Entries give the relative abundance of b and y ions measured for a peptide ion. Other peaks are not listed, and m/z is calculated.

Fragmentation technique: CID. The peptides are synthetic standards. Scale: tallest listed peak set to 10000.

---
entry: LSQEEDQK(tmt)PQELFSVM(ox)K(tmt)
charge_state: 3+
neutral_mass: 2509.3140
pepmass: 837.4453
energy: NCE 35
Mz: [355.209,376.276,428.744,458.225,523.311,587.267,594.309,622.380,662.363,702.294,706.865,709.412,771.386,827.928,830.353,856.480,901.462,905.021,944.978,962.534,969.564,994.512,1027.056,1068.030,1091.577,1098.607,1155.606,1187.611,1323.718]
I: [500,3000,500,1000,5498,500,2500,3000,3501,2500,2000,8501,5000,10000,1000,5000,7500,3000,3000,3501,3000,3999,1000,3999,2000,500,500,3999,3501]
label: ["y4 2+","y1","y5 2+","b4","y2","b5","b8 2+","y3","y9 2+","b6","b10 2+","y4","b11 2+","b12 2+","b7","y5","b13 2+","y11 2+","b14 2+","y12 2+","y6","b15 2+","y13 2+","b16 2+","y14 2+","y7","y15 2+","b8","y9"]

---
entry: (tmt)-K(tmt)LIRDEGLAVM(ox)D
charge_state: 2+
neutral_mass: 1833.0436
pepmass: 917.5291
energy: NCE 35
Mz: [587.428,607.387,692.440,727.958,777.493,851.010,1084.724,1213.767]
I: [833,1666,2500,6665,10000,5835,3333,833]
label: ["b1","b6 2+","b8 2+","b9 2+","b10 2+","b11 2+","b5","b6"]

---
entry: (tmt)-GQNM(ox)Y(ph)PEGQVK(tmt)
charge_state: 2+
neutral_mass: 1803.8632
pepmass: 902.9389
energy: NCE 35
Mz: [287.192,376.276,415.250,475.344,529.293,603.403,660.424,676.329,759.847,789.467,886.520,919.358,1129.549,1145.454,1202.475,1276.585,1330.534,1390.628,1429.602]
I: [700,7900,2400,2900,3501,1100,7402,1600,100,1200,10000,2300,2300,4500,1400,1801,2300,1801,5801]
label: ["b1","y1","b2","y2","b3","y3","y4","b4","y10 2+","y5","y6","b5","y7","b7","b8","y8","b9","y9","b10"]

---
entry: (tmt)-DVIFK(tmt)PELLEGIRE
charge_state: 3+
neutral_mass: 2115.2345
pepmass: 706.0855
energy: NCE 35
Mz: [345.197,417.246,444.266,474.267,531.342,557.350,579.868,603.310,644.389,716.394,757.473,780.453,821.995,829.478,836.995,850.505,886.530,907.047,958.520,1055.573,1061.676]
I: [5333,333,3667,7003,10000,4333,667,1000,7670,1667,6667,4667,8000,4667,5000,4333,9333,2667,667,9003,667]
label: ["b1","y3","b2","y4","b5 2+","b3","b6 2+","y5","b7 2+","y6","b9 2+","y11 2+","b10 2+","y7","y12 2+","b11 2+","y13 2+","b12 2+","y8","y9","b5"]

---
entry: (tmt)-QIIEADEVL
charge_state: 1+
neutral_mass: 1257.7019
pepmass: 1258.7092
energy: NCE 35
Mz: [358.229,471.313,584.397,713.440,784.477,899.504,1028.546,1127.615]
I: [200,800,1200,2100,1400,5000,6602,10000]
label: ["b1","b2","b3","b4","b5","b6","b7","b8"]

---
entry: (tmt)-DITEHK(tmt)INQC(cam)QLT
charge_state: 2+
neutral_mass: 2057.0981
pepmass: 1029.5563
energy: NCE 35
Mz: [345.197,458.281,521.239,559.329,591.848,648.390,649.297,688.371,705.411,763.340,769.441,800.919,825.430,849.456,857.461,876.424,913.485,970.027,1182.688,1233.682,1295.772,1370.741,1409.815,1499.784,1537.874,1600.831,1713.916]
I: [800,600,100,500,800,800,100,1500,1500,200,1899,100,1000,1000,900,300,7598,10000,1000,700,1400,1300,500,300,300,400,400]
label: ["b1","b2","y4","b3","b6 2+","b7 2+","y5","b4","b8 2+","y6","b9 2+","y11 2+","b5","b10 2+","y12 2+","y7","b11 2+","b12 2+","b6","y8","b7","y9","b8","y10","b9","y11","y12"]

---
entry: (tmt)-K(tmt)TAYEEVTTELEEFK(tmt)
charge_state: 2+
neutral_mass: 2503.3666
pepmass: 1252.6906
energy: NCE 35
Mz: [376.276,523.344,587.428,640.369,652.387,688.476,690.892,741.416,759.513,781.429,791.906,805.938,862.480,894.513,908.956,922.576,927.001,959.480,991.522,1023.556,1051.619,1065.056,1124.604,1180.661,1225.651,1279.730,1324.720,1380.777,1453.762,1481.825,1582.805,1610.868,1723.952,1745.868,1816.905,1852.994,1917.953,1982.037]
I: [2200,5000,4600,800,5801,2400,400,1000,3000,2800,600,2200,1200,10000,600,3000,2600,400,3799,4800,6401,1400,4600,8198,7202,5400,4600,2200,5000,1801,3401,6802,2800,3401,2000,4600,4399,5000]
label: ["y1","y2","b1","b7 2+","y3","b2","b8 2+","b9 2+","b3","y4","y11 2+","b10 2+","b11 2+","y5","y13 2+","b4","b12 2+","y14 2+","b13 2+","y6","b5","b14 2+","y7","b6","y8","b7","y9","b8","y10","b9","y11","b10","b11","y12","y13","b12","y14","b13"]

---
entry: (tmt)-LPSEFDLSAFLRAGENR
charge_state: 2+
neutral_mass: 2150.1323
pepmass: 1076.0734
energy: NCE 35
Mz: [343.254,418.204,440.307,475.226,517.281,527.339,546.263,560.797,617.339,656.382,674.852,702.364,748.386,803.450,812.908,815.448,838.964,856.424,867.475,904.950,918.477,931.996,962.517,989.018,1031.561,1033.554,1118.593,1120.586,1189.630,1233.670,1336.699,1348.697,1449.783,1495.765,1605.884,1676.921,1711.840,1733.942,1808.893,1862.985,1977.028]
I: [1177,1412,353,235,941,353,706,118,588,1059,235,235,706,1177,471,471,471,471,353,1765,10000,941,588,1647,3647,3059,588,941,471,6118,353,471,471,941,588,353,235,235,823,1882,941]
label: ["b1","y3","b2","y4","y9 2+","b3","y5","y10 2+","y11 2+","b4","y12 2+","y6","y13 2+","b5","y14 2+","y7","b13 2+","y15 2+","b14 2+","y16 2+","b6","b15 2+","y8","b16 2+","b7","y9","b8","y10","b9","y11","b10","y12","b11","y13","b12","b13","y15","b14","y16","b15","b16"]

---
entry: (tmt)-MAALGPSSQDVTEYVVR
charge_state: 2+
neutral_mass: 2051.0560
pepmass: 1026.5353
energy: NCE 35
Mz: [361.211,432.248,490.756,503.285,536.319,598.301,616.369,665.362,673.390,718.854,766.409,770.443,775.396,810.915,846.434,857.475,865.478,944.507,980.505,1072.566,1108.563,1187.593,1195.595,1282.627,1286.661,1379.680,1387.709,1436.702,1516.751,1549.786,1620.823,1679.815,1691.860,1778.883,1877.952]
I: [3501,4500,100,7402,2600,100,8101,100,4199,500,1700,300,200,100,200,1300,7100,2300,2000,600,1600,4600,1000,600,1700,6299,300,10000,1801,2900,2200,200,2300,200,300]
label: ["b1","b2","y8 2+","b3","y4","y10 2+","b4","y5","b5","y13 2+","y6","b6","y14 2+","y15 2+","y16 2+","b7","y7","b8","y8","b9","y9","b10","y10","y11","b11","y12","b12","y13","b13","y14","y15","b14","y16","b15","b16"]

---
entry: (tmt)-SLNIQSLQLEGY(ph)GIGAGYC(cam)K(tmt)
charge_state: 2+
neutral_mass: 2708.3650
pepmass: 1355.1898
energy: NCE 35
Mz: [376.276,430.286,536.306,544.329,657.413,699.370,756.391,785.472,827.428,862.899,872.504,884.450,919.441,962.958,985.588,997.534,1026.987,1054.555,1083.529,1113.646,1226.731,1297.585,1355.773,1412.795,1596.733,1655.824,1712.846,1724.792,1825.930,1837.876,1882.951,1924.908,1953.988]
I: [200,700,1600,3000,3301,1200,4199,5098,1899,200,2900,9902,100,400,3999,2700,700,6001,700,7700,6802,10000,600,2200,3101,2300,600,300,2800,1600,1200,3000,1400]
label: ["y1","b2","y2","b3","b4","y3","y4","b5","y5","y13 2+","b6","y6","y14 2+","y15 2+","b7","y7","y16 2+","y8","y17 2+","b8","b9","y9","b10","b11","y12","b12","b13","y13","b14","y14","b15","y15","b16"]

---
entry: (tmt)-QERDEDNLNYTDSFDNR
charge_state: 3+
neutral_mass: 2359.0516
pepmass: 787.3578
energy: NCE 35
Mz: [289.162,358.229,379.703,444.225,487.271,501.738,509.217,551.257,558.760,566.239,615.302,638.289,643.372,672.323,679.802,737.316,753.316,758.399,801.837,804.379,854.364,861.892,887.442,905.408,937.401,978.942,1001.922,1002.469,1017.427,1036.456,1093.477,1116.512,1131.470,1229.596,1244.554,1343.639,1358.597,1473.624,1602.667]
I: [3164,204,1122,714,510,6226,204,408,1122,204,816,4592,306,3062,306,816,2449,1938,306,408,1632,10000,204,612,306,204,204,1021,816,7349,1122,306,714,306,204,306,1735,204,306]
label: ["y2","b1","b4 2+","b5 2+","b2","b6 2+","y8 2+","y4","b7 2+","y9 2+","b8 2+","y5","b3","b9 2+","y11 2+","y12 2+","y6","b4","y13 2+","b11 2+","y7","b12 2+","b5","b13 2+","y15 2+","b14 2+","y16 2+","b6","y8","b15 2+","b16 2+","b7","y9","b8","y10","b9","y11","y12","y13"]

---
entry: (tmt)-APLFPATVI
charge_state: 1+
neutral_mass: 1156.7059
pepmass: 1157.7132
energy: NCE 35
Mz: [398.260,500.308,511.344,647.376,658.413,755.465,826.502,857.513,927.550,1026.619]
I: [400,2000,2200,900,9502,500,2000,5601,3999,10000]
label: ["b2","y5","b3","y6","b4","b5","b6","y8","b7","b8"]